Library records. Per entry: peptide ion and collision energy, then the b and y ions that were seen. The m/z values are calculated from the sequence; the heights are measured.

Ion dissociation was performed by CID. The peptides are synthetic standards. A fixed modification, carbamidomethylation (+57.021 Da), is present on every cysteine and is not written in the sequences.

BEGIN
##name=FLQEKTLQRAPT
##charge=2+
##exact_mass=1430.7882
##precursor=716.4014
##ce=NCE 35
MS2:
1215.6844|12 = b10
1171.6429|4 = y10
1144.6473|4 = b9
1043.5844|9 = y9
988.5462|4 = b8
914.5418|12 = y8
860.4876|3 = b7
786.4468|27 = y7
747.4036|4 = b6
685.3992|29 = y6
656.8723|100 = b11^2
646.3559|4 = b5
642.8671|29 = y11^2
608.3458|15 = b10^2
586.3251|7 = y10^2
572.3151|15 = y5
522.2958|2 = y9^2
518.2609|10 = b4
494.7767|1 = b8^2
457.7745|1 = y8^2
444.2565|9 = y4
389.2183|4 = b3
374.2054|2 = b6^2
288.1554|1 = y3
261.1598|3 = b2
217.1183|4 = y2
END

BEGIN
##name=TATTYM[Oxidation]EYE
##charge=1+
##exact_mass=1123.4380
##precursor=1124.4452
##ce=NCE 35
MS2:
977.3921|100 = b8
952.3604|42 = y7
851.3127|16 = y6
814.3287|47 = b7
750.2651|36 = y5
685.2861|11 = b6
587.2018|29 = y4
538.2507|4 = b5
440.1664|20 = y3
END

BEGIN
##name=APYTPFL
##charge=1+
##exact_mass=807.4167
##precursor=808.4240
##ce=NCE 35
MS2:
737.3868|12 = y6
677.3293|53 = b6
640.3341|5 = y5
530.2609|6 = b5
477.2708|35 = y4
433.2082|100 = b4
376.2231|81 = y3
332.1605|4 = b3
279.1703|9 = y2
END

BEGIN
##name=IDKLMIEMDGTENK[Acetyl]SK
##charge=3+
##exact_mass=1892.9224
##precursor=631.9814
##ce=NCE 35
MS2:
1247.6011|2 = b11
1180.5150|2 = y10
1146.5533|7 = b10
1089.5319|21 = b9
1051.4724|11 = y9
974.5049|21 = b8
920.4319|48 = y8
890.9264|23 = y15^2
874.4157|31 = b15^2
843.4645|65 = b7
833.4130|26 = y14^2
830.8997|25 = b14^2
805.4050|63 = y7
769.3655|12 = y13^2
748.3835|31 = y6
745.8469|5 = b13^2
714.4219|75 = b6
712.8234|13 = y12^2
688.8254|13 = b12^2
647.3359|93 = y5
624.3041|17 = b11^2
601.3378|55 = b5
590.7612|23 = y10^2
573.7803|21 = b10^2
545.2696|100 = b9^2
526.2399|54 = y9^2
518.2933|64 = y4
487.7561|19 = b8^2
470.2973|15 = b4
460.7196|15 = y8^2
422.2359|21 = b7^2
404.2504|16 = y3
403.2061|18 = y7^2
374.6954|11 = y6^2
357.7146|12 = b6^2
357.2133|9 = b3
324.1716|2 = y5^2
301.1725|1 = b5^2
259.6503|2 = y4^2
234.1448|17 = y2
229.1183|5 = b2
END

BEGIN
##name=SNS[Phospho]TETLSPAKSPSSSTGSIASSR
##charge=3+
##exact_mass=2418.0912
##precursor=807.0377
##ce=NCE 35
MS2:
1467.6364|3 = b14
1351.6812|2 = y14
1283.5515|8 = b12
1223.5862|15 = y13
1196.5195|6 = b11
1136.5542|37 = y12
1122.9971|2 = b23^2
1109.5154|15 = y22^2
1079.4810|6 = b22^2
1068.4246|6 = b10
1039.5015|6 = y11
1035.9650|4 = b21^2
1026.0162|12 = y21^2
1000.4464|3 = b20^2
997.3874|1 = b9
975.4924|14 = y20^2
952.4694|19 = y10
943.9044|6 = b19^2
910.9711|40 = y19^2
900.3347|9 = b8
871.8776|4 = b17^2
865.4374|31 = y9
860.4472|16 = y18^2
821.3538|2 = b16^2
813.3026|6 = b7
778.4053|44 = y8
777.8378|16 = b15^2
760.3892|100 = y16^2
734.3218|13 = b14^2
711.8628|9 = y15^2
700.2186|27 = b6
690.8058|14 = b13^2
677.3577|57 = y7
676.3442|20 = y14^2
642.2794|23 = b12^2
620.3362|17 = y6
612.2968|15 = y13^2
599.1708|9 = b5
568.7808|49 = y12^2
533.3042|13 = y5
476.7383|4 = y10^2
470.1283|4 = b4
433.2223|2 = y9^2
420.2201|21 = y4
389.7063|3 = y8^2
369.0806|3 = b3
349.1830|8 = y3
267.1557|2 = y5^2
262.1510|3 = y2
END

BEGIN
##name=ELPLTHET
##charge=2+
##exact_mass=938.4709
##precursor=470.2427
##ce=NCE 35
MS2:
697.3515|37 = y6
600.2988|3 = y5
487.2147|12 = y4
386.1670|4 = y3
349.1794|100 = y6^2
340.1867|6 = b3
244.1110|2 = y4^2
243.1339|11 = b2
END

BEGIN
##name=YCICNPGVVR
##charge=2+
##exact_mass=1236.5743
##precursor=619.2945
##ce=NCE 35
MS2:
1063.4700|6 = b9
964.4016|11 = b8
914.4877|100 = y8
865.3331|2 = b7
808.3116|1 = b6
801.4036|90 = y7
711.2589|14 = b5
641.3729|33 = y6
597.2159|12 = b4
537.7628|21 = y9^2
527.3300|53 = y5
457.7475|3 = y8^2
437.1853|18 = b3
430.2773|4 = y4
373.2558|4 = y3
324.1013|52 = b2
274.1874|17 = y2
END